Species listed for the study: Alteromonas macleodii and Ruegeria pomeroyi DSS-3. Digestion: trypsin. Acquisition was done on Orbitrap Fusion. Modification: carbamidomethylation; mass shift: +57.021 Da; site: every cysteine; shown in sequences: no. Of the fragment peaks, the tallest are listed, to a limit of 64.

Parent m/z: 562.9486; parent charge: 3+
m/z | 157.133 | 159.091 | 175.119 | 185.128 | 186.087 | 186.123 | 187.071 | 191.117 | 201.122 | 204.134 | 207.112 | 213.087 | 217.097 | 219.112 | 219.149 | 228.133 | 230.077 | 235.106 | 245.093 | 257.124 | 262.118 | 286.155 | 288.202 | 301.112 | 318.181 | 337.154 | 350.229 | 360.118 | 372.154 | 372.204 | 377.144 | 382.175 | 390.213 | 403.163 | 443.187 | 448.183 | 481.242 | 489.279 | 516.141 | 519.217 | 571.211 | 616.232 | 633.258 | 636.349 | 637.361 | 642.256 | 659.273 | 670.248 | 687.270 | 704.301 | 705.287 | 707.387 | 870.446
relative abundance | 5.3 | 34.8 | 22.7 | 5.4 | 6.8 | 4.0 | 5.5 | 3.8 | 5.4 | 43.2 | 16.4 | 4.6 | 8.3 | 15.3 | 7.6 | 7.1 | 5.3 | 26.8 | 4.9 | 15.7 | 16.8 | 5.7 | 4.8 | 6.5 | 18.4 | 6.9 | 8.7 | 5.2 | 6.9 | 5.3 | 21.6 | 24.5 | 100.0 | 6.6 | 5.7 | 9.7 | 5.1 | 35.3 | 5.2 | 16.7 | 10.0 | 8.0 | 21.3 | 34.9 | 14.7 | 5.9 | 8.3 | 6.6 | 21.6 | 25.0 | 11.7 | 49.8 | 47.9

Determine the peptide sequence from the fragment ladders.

Neutral mass 1685.824 Da (precursor m/z 562.9486, 3+).

With water plus a proton (19.018) as the starting point, the y ladder from the C-terminus reads:
y2 204.134: +185.116 = a gap consistent with G + K
y3 390.213: +186.079 = W
y4 489.279: +99.066 = V
y5 636.349: +147.070 = F
y6 707.387: +71.038 = A
y7 870.446: +163.059 = Y
End of the y ladder to MH+: 816.39 = residues not identified by this step

b series from the N-terminal end, starting value H+ (1.007):
b2 262.118: +261.111 = a gap consistent with F + N
b3 377.144: +115.026 = D
b4 448.183: +71.039 = A
b5 519.217: +71.034 = A
b6 633.258: +114.041 = N
b7 704.301: +71.043 = A

b 704.301 plus y 870.446 differs from the neutral mass plus two protons by 113.09 = L/I

So far the sequence reads <gap 261.111>DAANALYAFVW<gap 185.116>, with masses in place of the unread parts. Mass does not tell L from I, so L stands for either.

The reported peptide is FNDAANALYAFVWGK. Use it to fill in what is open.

261.111 = FN (calculated 261.111)
185.116 = GK (calculated 185.116)
The peptide's calculated mass is 1685.820 Da.

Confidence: 99%
What each peak is:
y3	390.21
y6	707.39
y7	870.45
y2	204.13
y4	489.28
y5	636.35
imm. W	159.09
internal-YA	235.11
b7	704.30
internal-YAF	382.18
b3	377.14
b7-NH3	687.27
b6	633.26
internal-AFV	318.18
b2	262.12
b5	519.22
internal-YA-CO	207.11
internal-AAN	257.12
internal-AF	219.11
b4	448.18
b6-NH3	616.23
internal-AN	186.09
internal-NDA	301.11
internal-VW	286.16
internal-DA	187.07
internal-AL	185.13
y3-H2O	372.20
internal-ND	230.08
internal-AL-CO	157.13
b3-NH3	360.12
internal-YAFV	481.24
b2-NH3	245.09
y2-H2O	186.12
internal-AF-CO	191.12